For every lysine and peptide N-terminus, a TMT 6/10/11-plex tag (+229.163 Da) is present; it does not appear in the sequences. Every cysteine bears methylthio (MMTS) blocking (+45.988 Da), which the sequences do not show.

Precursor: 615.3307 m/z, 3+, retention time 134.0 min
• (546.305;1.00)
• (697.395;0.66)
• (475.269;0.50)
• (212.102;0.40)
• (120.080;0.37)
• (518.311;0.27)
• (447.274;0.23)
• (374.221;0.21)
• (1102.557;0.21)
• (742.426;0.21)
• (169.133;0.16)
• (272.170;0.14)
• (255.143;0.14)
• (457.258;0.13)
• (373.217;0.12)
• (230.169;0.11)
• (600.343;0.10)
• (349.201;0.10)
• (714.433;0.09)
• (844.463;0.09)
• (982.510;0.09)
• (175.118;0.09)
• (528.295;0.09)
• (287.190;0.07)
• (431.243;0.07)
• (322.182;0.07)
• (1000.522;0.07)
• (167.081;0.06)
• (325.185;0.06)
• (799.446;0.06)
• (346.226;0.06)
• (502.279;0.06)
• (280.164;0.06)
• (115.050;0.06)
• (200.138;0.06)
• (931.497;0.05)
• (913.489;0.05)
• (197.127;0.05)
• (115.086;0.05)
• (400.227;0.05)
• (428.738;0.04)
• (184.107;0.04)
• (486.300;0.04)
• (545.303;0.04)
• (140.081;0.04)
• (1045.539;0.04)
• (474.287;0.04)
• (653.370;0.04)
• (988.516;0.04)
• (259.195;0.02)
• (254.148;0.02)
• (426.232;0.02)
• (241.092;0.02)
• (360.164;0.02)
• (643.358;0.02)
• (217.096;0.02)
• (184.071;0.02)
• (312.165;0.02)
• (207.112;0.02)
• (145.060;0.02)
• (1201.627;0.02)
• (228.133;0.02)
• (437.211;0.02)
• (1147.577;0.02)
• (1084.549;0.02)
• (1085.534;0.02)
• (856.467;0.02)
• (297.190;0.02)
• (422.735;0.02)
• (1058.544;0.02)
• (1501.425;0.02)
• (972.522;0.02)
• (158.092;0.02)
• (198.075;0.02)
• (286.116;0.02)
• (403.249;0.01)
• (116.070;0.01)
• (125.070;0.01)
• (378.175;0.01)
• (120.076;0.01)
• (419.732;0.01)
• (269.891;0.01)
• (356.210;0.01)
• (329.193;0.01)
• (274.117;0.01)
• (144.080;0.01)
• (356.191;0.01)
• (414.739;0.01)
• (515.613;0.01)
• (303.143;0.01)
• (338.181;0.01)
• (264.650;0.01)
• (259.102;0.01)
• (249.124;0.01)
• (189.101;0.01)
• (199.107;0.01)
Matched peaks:
175.118	y1 +R
272.170	y2 +P
373.217	y3 +T
486.300	y4 +I
600.343	y5 +N
697.395	y6 +P
349.201	y6++
844.463	y7 +F
422.735	y7++
931.497	y8 +S
988.516	y9 +G
1045.539	y10 +G
1102.557	y11 +G
1201.627	y12 +V
287.190	b1 +G
374.221	b2 +S
475.269	b3 +T
546.305	b4 +A
643.358	b5 +P
742.426	b6 +V
799.446	b7 +G
856.467	b8 +G
913.489	b9 +G
1000.522	b10 +S
158.092	y1-NH3
255.143	y2-NH3
356.191	y3-NH3
1084.549	y11-H2O
1085.534	y11-NH3
356.210	b2-H2O
457.258	b3-H2O
528.295	b4-H2O
982.510	b10-H2O
259.195	a1
346.226	a2
447.274	a3
518.311	a4
714.433	a6
972.522	a10
115.050	int(GG)
145.060	int(GS)
169.133	int(PV-CO)
184.107	int(PN-CO)
197.127	int(PV)
199.107	int(TP)
200.138	int(NI-CO)
212.102	int(PN)
228.133	int(NI)
254.148	int(PVG)
259.102	int(GGGS)
325.185	int(PNI)
426.232	int(PNIT)
120.080	immonium F
230.169	intact tag
Assignment: GSTAPVGGGSFPNITPR
Posterior probability: 99%
Modifications: only the fixed ones | Chemical formula: C78[13C]4H131N22[15N]O25 | Calculated monoisotopic mass: 1842.9791 Da

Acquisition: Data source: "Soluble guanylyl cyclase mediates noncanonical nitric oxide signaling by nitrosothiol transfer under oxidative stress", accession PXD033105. Species listed for the study: Mus musculus and Rattus norvegicus. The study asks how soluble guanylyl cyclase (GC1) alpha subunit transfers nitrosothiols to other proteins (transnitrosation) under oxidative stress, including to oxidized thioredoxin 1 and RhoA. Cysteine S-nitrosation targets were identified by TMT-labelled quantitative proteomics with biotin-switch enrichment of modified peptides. The peptides come from proteins digested with trypsin. The mass spectrometer was Q Exactive HF.